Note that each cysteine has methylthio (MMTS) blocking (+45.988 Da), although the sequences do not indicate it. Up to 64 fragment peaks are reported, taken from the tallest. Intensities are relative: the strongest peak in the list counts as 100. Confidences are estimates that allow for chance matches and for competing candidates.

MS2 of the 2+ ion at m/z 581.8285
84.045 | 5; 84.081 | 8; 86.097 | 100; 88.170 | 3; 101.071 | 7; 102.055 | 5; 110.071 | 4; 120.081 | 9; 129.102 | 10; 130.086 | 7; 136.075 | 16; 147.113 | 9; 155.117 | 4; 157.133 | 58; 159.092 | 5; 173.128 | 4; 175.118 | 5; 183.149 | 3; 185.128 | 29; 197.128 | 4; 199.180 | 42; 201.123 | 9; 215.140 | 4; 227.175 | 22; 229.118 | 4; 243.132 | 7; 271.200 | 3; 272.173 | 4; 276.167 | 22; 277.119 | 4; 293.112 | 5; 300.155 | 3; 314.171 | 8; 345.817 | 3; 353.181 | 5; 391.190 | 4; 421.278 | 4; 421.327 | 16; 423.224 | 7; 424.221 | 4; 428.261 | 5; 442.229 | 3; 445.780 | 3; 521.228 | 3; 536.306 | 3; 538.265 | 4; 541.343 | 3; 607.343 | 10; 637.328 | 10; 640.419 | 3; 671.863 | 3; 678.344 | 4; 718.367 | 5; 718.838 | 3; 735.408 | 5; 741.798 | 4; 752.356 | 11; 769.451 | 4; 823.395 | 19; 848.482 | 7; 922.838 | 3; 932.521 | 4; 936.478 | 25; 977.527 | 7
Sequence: LIIADVFDTR - confident, 99%
Modifications: none
Formula: C53H87N13O16
Precursor error: +2.6 ppm
Matched intensity: 58%
Backbone bonds with an ion: 8 of 9
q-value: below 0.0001
Interpreted peaks: {"86.097": "immonium L/I", "157.133": "internal-IA-CO", "199.180": "a_2", "185.128": "internal-IA", "936.478": "y_8", "276.167": "y_2", "227.175": "b_2", "823.395": "y_7", "752.356": "y_6", "637.328": "y_5", "120.081": "immonium F", "175.118": "y_1", "391.190": "y_3", "538.265": "y_4", "300.155": "internal-IAD"}
Looks chimeric with: DLYEVLGVPR [z=2] - b_2 229.118, y_2 272.173, y_4 428.261, y_5 541.343, y_7 769.451, y_8 932.521

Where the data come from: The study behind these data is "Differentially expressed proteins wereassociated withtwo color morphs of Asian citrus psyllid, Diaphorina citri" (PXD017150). Sampled organism(s): Diaphorina citri. Proteins were proteolysed with trypsin. Note that the instrument was Q Exactive.